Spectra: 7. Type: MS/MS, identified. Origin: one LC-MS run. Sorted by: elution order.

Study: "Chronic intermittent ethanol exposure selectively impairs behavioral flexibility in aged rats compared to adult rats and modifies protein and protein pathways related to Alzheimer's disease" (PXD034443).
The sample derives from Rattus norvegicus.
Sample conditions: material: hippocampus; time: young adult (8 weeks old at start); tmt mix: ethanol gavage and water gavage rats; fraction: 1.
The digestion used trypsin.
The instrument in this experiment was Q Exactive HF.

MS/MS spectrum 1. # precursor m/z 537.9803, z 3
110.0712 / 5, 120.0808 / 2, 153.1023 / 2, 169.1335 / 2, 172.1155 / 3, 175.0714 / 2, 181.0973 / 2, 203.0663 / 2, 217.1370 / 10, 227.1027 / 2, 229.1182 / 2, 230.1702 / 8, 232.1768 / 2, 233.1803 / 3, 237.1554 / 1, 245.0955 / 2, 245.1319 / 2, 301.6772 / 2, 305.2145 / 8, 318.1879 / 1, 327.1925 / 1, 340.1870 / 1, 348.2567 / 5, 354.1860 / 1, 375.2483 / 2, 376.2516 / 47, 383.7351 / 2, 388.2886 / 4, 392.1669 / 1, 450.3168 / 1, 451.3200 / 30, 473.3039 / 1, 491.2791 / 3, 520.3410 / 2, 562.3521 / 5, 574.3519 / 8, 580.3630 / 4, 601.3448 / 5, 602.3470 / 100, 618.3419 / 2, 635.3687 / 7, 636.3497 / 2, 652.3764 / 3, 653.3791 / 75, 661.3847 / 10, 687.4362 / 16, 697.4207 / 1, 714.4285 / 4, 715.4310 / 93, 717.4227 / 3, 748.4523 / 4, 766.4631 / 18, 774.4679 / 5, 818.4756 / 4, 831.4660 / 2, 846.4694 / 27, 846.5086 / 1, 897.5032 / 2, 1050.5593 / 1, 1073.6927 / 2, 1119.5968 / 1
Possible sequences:
#1 (tmtpro)-APEIMLN(deam)SK(tmtpro) (confident, 99%)
Modifications: a TMTpro tag on the N-terminus, deamidation on N7 and a TMTpro tag on K9
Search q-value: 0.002
Measured neutral mass: 1610.919 Da
Labelled peaks: 175.07: int(N(deam)S-CO), 203.07: int(N(deam)S), 217.14: int(IM-CO), 227.10: int(PE), 229.12: int(LN(deam)), 245.13: int(IM), 305.21: intact tag, 318.19: y3-H2O^2+, 327.19: y3^2+, 340.19: int(PEI), 348.26: a1, 376.25: b1, 383.74: y4^2+, 451.32: y1, 473.30: b2, 520.34: y2-H2O, 574.35: a3, 602.35: b3, 635.37: y3-H2O, 636.35: y3-NH3, 653.38: y3, 687.44: a4, 697.42: b4-H2O, 715.43: b4, 748.45: y4-H2O, 766.46: y4, 818.48: a5, 846.47: b5, 897.50: y5

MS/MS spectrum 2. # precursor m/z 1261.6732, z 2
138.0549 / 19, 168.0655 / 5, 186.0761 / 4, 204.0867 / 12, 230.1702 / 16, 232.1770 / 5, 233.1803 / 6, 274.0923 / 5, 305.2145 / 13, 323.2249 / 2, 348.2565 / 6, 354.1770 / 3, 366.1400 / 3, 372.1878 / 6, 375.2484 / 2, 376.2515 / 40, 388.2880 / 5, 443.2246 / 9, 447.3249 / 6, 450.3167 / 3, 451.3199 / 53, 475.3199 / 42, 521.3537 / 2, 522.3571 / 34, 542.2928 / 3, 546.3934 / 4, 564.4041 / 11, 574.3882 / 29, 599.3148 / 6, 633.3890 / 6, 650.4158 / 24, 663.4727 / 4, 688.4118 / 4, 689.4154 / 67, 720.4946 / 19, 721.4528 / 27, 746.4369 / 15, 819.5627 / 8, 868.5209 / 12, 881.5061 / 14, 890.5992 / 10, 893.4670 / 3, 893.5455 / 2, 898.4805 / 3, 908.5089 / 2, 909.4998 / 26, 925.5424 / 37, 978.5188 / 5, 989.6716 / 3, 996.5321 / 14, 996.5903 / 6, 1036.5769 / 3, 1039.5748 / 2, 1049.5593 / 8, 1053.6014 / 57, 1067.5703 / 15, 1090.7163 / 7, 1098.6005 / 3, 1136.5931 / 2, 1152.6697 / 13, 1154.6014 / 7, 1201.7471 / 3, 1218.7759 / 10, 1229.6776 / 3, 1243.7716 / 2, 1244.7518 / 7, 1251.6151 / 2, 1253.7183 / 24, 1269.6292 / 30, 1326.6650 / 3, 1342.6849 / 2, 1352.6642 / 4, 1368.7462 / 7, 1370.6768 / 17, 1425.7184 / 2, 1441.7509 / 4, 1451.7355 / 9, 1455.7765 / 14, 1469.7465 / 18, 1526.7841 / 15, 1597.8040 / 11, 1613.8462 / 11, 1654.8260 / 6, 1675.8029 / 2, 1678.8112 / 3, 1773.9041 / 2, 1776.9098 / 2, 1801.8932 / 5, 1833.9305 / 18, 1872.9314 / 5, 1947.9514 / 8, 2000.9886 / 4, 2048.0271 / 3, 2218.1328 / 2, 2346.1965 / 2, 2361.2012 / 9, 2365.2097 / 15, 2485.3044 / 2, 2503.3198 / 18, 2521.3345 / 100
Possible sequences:
#1 (tmtpro)-AVVN(deam)GYSASDTVGAGFAQAK(tmtpro) (confident, 99%)
Modifications: a TMTpro tag on the N-terminus, deamidation on N4 and a TMTpro tag on K20
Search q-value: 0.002
Measured neutral mass: 2521.332 Da
Labelled peaks: 305.21: intact tag, 348.26: a1, 376.25: b1, 447.32: a2, 451.32: y1, 475.32: b2, 522.36: y2, 546.39: a3, 574.39: b3, 633.39: y3-NH3, 650.42: y3, 689.42: b4, 721.45: y4, 746.44: b5, 868.52: y5, 881.51: a6, 908.51: y6-NH3, 909.50: b6, 925.54: y6, 978.52: b7-H2O, 996.53: b7, 1036.58: y8-NH3, 1039.57: a8, 1049.56: b8-H2O, 1053.60: y8, 1067.57: b8, 1136.59: b9-H2O, 1152.67: y9, 1154.60: b9, 1251.62: b10-H2O, 1253.72: y10, 1269.63: b10, 1342.68: a11, 1352.66: b11-H2O, 1368.75: y11, 1370.68: b11, 1441.75: a12, 1451.74: b12-H2O, 1455.78: y12, 1469.75: b12, 1597.80: b14, 1613.85: y14, 1654.83: b15, 1773.90: a16, 1776.91: y15, 1801.89: b16, 1833.93: y16, 1872.93: b17, 2000.99: b18, 2048.03: y18

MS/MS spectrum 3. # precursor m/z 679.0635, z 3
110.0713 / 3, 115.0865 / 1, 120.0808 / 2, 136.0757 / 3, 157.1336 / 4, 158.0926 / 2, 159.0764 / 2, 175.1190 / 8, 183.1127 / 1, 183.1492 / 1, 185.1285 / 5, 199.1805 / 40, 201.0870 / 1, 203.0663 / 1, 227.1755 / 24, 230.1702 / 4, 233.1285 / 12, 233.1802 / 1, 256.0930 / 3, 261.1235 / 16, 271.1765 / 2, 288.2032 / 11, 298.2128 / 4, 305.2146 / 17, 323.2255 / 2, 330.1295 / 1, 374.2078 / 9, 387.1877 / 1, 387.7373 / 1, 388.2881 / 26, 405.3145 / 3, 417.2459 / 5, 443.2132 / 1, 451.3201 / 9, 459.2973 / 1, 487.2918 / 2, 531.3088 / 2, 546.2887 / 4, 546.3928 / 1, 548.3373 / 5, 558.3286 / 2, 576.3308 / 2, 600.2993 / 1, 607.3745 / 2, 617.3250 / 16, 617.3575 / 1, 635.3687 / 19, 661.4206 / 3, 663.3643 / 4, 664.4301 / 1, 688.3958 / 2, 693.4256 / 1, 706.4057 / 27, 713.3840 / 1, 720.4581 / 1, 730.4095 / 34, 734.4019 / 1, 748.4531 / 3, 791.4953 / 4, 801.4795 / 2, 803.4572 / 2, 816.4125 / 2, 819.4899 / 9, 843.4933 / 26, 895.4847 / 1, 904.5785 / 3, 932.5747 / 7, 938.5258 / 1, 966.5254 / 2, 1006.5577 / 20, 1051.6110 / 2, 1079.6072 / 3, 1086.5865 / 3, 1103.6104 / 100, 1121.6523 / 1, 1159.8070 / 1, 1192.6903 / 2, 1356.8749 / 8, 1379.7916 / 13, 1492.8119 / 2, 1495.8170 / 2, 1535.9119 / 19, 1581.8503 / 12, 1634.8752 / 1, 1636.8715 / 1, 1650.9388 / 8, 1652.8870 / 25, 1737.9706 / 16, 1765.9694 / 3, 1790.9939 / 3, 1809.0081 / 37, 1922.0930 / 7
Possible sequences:
#1 ILASDK(tmtpro)PYILAEELR (confident, 99%)
Modifications: a TMTpro tag on K6
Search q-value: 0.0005
Measured neutral mass: 2034.169 Da
Labelled peaks: 136.08: imm(Y), 157.13: int(LA-CO), 158.09: y1-NH3, 159.08: int(AS), 175.12: y1, 185.13: int(LA), 199.18: a2, 201.09: int(AE), 203.07: int(SD), 227.18: b2, 233.13: int(PY-CO), 261.12: int(PY), 271.18: y2-NH3, 288.20: y2, 298.21: b3, 305.21: intact tag, 330.13: int(AEE), 374.21: int(PYI), 387.19: int(LASD), 417.25: y3, 443.21: int(LAEE), 487.29: int(PYIL), 546.29: y4, 548.34: int(DK(tmtpro)), 558.33: int(PYILA), 600.30: y5-NH3, 617.33: y5, 617.36: int(SDK(tmtpro)-H2O), 635.37: int(SDK(tmtpro)), 693.43: int(K(tmtpro)PY), 706.41: int(ASDK(tmtpro)), 713.38: y6-NH3, 730.41: y6, 843.49: y7, 904.58: a6, 932.57: b6, 1006.56: y8, 1086.59: y9-NH3, 1103.61: y9, 1192.69: b8, 1535.91: y10, 1650.94: y11, 1737.97: y12, 1790.99: y13-H2O, 1809.01: y13, 1922.09: y14

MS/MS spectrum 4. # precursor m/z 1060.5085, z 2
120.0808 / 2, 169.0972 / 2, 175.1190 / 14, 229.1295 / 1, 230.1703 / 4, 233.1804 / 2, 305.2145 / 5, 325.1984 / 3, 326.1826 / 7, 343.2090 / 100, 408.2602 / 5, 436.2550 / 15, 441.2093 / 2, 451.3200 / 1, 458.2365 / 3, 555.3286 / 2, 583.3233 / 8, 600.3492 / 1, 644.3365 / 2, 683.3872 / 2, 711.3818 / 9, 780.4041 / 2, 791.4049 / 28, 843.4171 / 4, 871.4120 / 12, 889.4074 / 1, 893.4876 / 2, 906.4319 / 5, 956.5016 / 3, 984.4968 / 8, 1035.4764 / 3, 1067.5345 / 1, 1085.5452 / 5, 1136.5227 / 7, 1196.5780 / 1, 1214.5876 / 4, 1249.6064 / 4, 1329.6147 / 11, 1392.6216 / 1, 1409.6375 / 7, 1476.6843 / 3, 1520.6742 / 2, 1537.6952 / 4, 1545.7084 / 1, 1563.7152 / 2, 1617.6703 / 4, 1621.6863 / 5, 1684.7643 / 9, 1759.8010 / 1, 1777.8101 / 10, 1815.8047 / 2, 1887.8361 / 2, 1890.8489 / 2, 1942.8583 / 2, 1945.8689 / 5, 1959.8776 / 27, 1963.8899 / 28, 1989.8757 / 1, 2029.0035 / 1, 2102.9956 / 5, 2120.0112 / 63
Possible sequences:
#1 (tmtpro)-MFQC(cam)ITEDFSVDPAR (confident, 99%)
Modifications: a TMTpro tag on the N-terminus and carbamidomethylation on C4
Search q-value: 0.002
Measured neutral mass: 2119.002 Da
Labelled peaks: 120.08: imm(F), 169.10: int(PA), 175.12: y1, 229.13: y2-NH3, 305.21: intact tag, 325.20: y3-H2O, 326.18: y3-NH3, 343.21: y3, 408.26: a1, 436.26: b1, 441.21: y4-NH3, 458.24: y4, 555.33: a2, 583.32: b2, 644.34: y6, 683.39: a3, 711.38: b3, 791.40: y7, 843.42: a4, 871.41: b4, 889.41: y8-NH3, 906.43: y8, 956.50: a5, 984.50: b5, 1035.48: y9, 1067.53: b6-H2O, 1085.55: b6, 1136.52: y10, 1196.58: b7-H2O, 1214.59: b7, 1249.61: y11, 1329.61: b8, 1392.62: y12-NH3, 1409.64: y12, 1476.68: b9, 1520.67: y13-NH3, 1537.70: y13, 1545.71: b10-H2O, 1563.72: b10, 1684.76: y14, 1759.80: b12-H2O, 1777.81: b12, 2120.01: p

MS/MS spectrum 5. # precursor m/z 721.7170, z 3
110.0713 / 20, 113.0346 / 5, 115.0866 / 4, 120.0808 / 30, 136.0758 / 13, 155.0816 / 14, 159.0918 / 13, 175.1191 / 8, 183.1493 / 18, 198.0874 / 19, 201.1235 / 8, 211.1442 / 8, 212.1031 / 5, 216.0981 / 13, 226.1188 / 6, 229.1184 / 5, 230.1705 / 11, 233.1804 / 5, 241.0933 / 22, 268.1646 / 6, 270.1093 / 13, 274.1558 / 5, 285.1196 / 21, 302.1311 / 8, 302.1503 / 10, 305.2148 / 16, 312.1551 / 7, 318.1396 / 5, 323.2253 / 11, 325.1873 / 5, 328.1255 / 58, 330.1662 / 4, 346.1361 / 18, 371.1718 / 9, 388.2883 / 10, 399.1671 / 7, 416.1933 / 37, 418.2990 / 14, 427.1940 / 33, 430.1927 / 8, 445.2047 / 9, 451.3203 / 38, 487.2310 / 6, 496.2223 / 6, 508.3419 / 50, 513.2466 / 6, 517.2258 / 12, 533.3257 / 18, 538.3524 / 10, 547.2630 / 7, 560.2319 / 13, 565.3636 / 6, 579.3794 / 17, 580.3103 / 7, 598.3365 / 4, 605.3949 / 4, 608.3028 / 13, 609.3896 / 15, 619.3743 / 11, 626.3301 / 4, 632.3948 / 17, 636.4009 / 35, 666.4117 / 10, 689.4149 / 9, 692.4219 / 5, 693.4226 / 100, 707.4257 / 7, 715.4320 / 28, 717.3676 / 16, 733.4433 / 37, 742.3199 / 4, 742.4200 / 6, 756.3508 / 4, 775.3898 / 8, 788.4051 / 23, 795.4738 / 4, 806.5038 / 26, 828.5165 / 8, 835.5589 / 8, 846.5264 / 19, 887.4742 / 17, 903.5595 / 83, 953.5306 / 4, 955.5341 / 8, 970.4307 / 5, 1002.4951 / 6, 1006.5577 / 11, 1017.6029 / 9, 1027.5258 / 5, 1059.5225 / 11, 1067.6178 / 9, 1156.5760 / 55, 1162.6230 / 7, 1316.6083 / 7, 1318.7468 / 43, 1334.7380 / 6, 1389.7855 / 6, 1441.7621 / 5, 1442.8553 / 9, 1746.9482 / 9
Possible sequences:
#1 (tmtpro)-LDVTLC(cam)PGDVAGIGWER via the M+1 peak (confident, 99%)
Modifications: a TMTpro tag on the N-terminus and carbamidomethylation on C6
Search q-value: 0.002
Measured neutral mass: 2162.129 Da (M+1 peak)
Labelled peaks: 159.09: imm(W), 175.12: y1, 270.11: int(PGD), 305.21: intact tag, 418.30: b1, 533.33: b2, 547.26: y4, 632.39: b3, 715.43: b4-H2O, 717.37: y6, 733.44: b4, 788.41: y7, 828.52: b5-H2O, 846.53: b5, 887.47: y8, 1002.50: y9, 1006.56: b6, 1059.52: y10, 1156.58: y11, 1316.61: y12

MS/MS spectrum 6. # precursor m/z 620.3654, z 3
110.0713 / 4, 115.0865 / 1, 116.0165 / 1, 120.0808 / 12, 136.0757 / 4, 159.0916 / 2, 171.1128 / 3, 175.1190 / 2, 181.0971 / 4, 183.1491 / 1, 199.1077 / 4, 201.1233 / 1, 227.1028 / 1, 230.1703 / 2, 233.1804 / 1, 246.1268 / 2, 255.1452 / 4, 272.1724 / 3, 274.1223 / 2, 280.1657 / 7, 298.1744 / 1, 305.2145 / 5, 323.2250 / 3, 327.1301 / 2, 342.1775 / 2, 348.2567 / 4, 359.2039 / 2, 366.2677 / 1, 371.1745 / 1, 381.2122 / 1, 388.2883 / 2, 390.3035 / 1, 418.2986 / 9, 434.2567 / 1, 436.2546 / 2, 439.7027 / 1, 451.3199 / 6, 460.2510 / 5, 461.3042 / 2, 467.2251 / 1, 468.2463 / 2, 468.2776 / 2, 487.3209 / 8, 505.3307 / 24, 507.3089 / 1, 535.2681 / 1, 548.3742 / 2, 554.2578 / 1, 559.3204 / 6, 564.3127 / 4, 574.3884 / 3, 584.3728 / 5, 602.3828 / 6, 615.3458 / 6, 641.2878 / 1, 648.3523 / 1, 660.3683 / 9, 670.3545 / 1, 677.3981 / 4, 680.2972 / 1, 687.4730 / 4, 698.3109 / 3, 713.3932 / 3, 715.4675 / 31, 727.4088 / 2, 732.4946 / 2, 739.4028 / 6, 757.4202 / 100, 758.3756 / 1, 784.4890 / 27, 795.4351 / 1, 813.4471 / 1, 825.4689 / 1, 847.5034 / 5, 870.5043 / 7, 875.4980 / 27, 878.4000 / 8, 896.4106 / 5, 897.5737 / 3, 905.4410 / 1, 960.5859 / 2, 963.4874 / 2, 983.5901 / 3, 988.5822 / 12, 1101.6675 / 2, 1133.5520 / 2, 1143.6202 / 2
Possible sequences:
#1 (tmtpro)-LSPLC(cam)LIPTVTSPR via the M+1 peak (confident, 99%)
Modifications: a TMTpro tag on the N-terminus and carbamidomethylation on C5
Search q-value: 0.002
Measured neutral mass: 1858.074 Da (M+1 peak)
Labelled peaks: 171.11: int(PT-CO), 175.12: y1, 181.10: int(PT-H2O), 199.11: int(PT), 201.12: int(TV), 246.13: int(LC(cam)-CO), 255.15: y2-NH3, 272.17: y2, 274.12: int(LC(cam)), 280.17: y5^2+, 298.17: int(SPL), 305.21: intact tag, 342.18: y3-NH3, 359.20: y3, 371.17: int(PLC(cam)), 390.30: a1, 418.30: b1, 460.25: y4, 487.32: b2-H2O, 505.33: b2, 559.32: y5, 574.39: a3, 584.37: b3-H2O, 602.38: b3, 660.37: y6, 687.47: a4, 715.47: b4, 739.40: y7-H2O, 757.42: y7, 847.50: a5, 870.50: y8, 875.50: b5, 960.59: a6, 983.59: y9, 988.58: b6, 1101.67: b7, 1143.62: y10

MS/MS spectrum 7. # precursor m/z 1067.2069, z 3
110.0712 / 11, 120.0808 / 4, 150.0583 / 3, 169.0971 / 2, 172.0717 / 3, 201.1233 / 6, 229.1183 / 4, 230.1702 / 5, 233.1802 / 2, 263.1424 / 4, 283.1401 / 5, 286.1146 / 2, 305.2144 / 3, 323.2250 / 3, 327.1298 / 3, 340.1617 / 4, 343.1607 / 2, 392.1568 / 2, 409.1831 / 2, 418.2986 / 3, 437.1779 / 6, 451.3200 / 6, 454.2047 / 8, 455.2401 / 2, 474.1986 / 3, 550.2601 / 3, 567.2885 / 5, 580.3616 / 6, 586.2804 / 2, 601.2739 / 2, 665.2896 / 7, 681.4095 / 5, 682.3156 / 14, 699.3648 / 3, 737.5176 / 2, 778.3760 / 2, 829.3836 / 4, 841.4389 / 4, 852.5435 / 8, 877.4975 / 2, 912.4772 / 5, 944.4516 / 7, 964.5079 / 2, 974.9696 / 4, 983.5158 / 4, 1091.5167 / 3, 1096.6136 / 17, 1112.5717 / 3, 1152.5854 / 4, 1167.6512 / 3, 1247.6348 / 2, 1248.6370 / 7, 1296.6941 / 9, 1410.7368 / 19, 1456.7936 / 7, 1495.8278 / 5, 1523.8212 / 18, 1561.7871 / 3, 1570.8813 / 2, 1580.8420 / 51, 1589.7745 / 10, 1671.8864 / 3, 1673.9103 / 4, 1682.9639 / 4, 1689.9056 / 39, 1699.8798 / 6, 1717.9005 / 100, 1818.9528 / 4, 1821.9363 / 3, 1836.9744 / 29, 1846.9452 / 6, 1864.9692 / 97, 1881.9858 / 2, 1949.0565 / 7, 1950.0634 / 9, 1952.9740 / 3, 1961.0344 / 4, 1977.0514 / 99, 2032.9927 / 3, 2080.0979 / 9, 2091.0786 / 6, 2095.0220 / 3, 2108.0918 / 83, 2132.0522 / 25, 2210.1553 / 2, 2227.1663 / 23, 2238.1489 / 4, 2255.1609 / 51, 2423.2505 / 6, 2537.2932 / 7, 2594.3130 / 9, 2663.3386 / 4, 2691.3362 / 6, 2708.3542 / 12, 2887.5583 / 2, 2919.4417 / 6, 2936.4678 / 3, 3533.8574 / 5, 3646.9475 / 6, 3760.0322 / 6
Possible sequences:
#1 (tmtpro)-K(tmtpro)DEDAENLGHFIMFPANGNIDLM (confident, 99%)
Modifications: a TMTpro tag on the N-terminus and a TMTpro tag on K1
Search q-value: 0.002
Measured neutral mass: 3198.599 Da
Labelled peaks: 110.07: imm(H), 120.08: imm(F), 150.06: y1, 263.14: y2, 283.14: int(PAN), 286.11: int(NGN), 305.21: intact tag, 340.16: int(PANG), 343.16: int(NID), 454.20: int(PANGN), 455.24: int(LGHF), 567.29: int(PANGNI), 737.52: b1, 829.38: y8-H2O, 852.54: b2, 944.45: y9, 1091.52: y10, 1096.61: b4, 1167.65: b5, 1296.69: b6, 1410.74: b7, 1495.83: a8, 1523.82: b8, 1580.84: b9, 1689.91: a10, 1699.88: b10-H2O, 1717.90: b10, 1836.97: a11, 1846.95: b11-H2O, 1864.97: b11, 1961.03: b12-NH3, 2091.08: b13-H2O, 2238.15: b14-H2O, 2691.34: b19-H2O, 2919.44: b21-H2O